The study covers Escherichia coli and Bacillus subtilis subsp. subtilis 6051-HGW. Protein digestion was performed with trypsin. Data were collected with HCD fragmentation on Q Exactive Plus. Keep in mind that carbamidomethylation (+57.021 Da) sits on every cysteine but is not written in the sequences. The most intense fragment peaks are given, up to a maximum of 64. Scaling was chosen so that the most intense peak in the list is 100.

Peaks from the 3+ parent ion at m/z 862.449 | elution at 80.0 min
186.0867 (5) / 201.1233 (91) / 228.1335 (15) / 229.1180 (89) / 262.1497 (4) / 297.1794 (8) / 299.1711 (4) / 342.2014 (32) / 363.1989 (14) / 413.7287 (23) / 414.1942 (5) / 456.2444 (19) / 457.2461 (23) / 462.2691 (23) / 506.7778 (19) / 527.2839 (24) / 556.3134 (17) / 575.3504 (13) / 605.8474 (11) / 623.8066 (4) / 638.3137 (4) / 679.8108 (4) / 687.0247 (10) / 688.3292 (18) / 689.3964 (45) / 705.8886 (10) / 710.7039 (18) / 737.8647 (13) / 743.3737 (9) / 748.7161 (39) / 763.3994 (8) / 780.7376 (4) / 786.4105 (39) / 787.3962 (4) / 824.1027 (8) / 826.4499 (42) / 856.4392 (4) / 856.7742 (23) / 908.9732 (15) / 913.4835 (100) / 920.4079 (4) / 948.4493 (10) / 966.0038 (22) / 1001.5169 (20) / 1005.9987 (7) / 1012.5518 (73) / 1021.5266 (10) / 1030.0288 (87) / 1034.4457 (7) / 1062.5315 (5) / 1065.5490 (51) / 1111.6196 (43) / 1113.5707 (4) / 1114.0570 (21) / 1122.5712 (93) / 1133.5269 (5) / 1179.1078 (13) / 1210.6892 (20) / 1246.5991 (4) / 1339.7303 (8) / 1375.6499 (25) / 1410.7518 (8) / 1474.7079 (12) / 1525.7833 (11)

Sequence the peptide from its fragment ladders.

A precursor at m/z 862.449 with charge 3+ means a neutral mass of 2584.325 Da.

y series, read from the C-terminus, starting from water plus a proton (19.018):
y2 262.1497: +243.1319 = a gap, perhaps D + K, or R + S
y3 363.1989: +101.0492 = T
y4 462.2691: +99.0702 = V
y5 575.3504: +113.0813 = L/I
y6 689.3964: +114.0460 = N
y7 826.4499: +137.0535 = H
y8 913.4835: +87.0336 = S
y9 1012.5518: +99.0683 = V
y10 1111.6196: +99.0678 = V
y11 1210.6892: +99.0696 = V
y12 1339.7303: +129.0411 = E
y13 1410.7518: +71.0215 = A
y14 1525.7833: +115.0315 = D
The whole peptide (MH+) lies 1059.55 above the last y ion, matching unidentified residues

Stepping through the b ions from the N-terminus, beginning from a proton (1.007):
b2 229.1180: +228.1107 = a gap, perhaps D + L/I, or E + V, or M + P
b3 342.2014: +113.0834 = L/I
b4 456.2444: +114.0430 = N
b5 527.2839: +71.0395 = A
b(n) 1246.5991: +719.3152 = unidentified residues
b(n) 1375.6499: +129.0508 = E
b(n) 1474.7079: +99.0580 = V

From b 527.2839, y 1525.7833 and the neutral mass: 533.27 = unidentified residues

These singly charged ions give only part of the sequence: {228.1107}LNA{533.27}DAEVVVSHNLVT{243.1319}. L stands for leucine or isoleucine, which have the same mass.

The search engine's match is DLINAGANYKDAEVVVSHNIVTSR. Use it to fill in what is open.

Gap 228.1107 -> DL (228.111)
Gap 533.27 -> GANYK (533.260)
Gap 243.1319 -> SR (243.133)
Its calculated mass is 2584.325 Da, and the precursor gives 2584.325.

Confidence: confident, 99%
Fragment matches:
mz,ion
262.1497,y2
363.1989,y3
462.2691,y4
575.3504,y5
689.3964,y6
826.4499,y7
413.7287,y7(2+)
913.4835,y8
457.2461,y8(2+)
1012.5518,y9
506.7778,y9(2+)
1111.6196,y10
556.3134,y10(2+)
1210.6892,y11
605.8474,y11(2+)
1339.7303,y12
1410.7518,y13
705.8886,y13(2+)
1525.7833,y14
763.3994,y14(2+)
908.9732,y16(2+)
966.0038,y17(2+)
1001.5169,y18(2+)
1030.0288,y19(2+)
1065.5490,y20(2+)
1122.5712,y21(2+)
748.7161,y21(3+)
1179.1078,y22(2+)
786.4105,y22(3+)
824.1027,y23(3+)
229.1180,b2
342.2014,b3
456.2444,b4
527.2839,b5
1246.5991,b12
623.8066,b12(2+)
1375.6499,b13
688.3292,b13(2+)
1474.7079,b14
737.8647,b14(2+)
787.3962,b15(2+)
1005.9987,b19(2+)
1062.5315,b20(2+)
1021.5266,y19-17(2+)
1113.5707,y21-18(2+)
1114.0570,y21-17(2+)
638.3137,b7-17
679.8108,b13-17(2+)
201.1233,a2
856.4392,p-18(3+)
856.7742,p-17(3+)
186.0867,internal-NA
228.1335,internal-IN
299.1711,internal-INA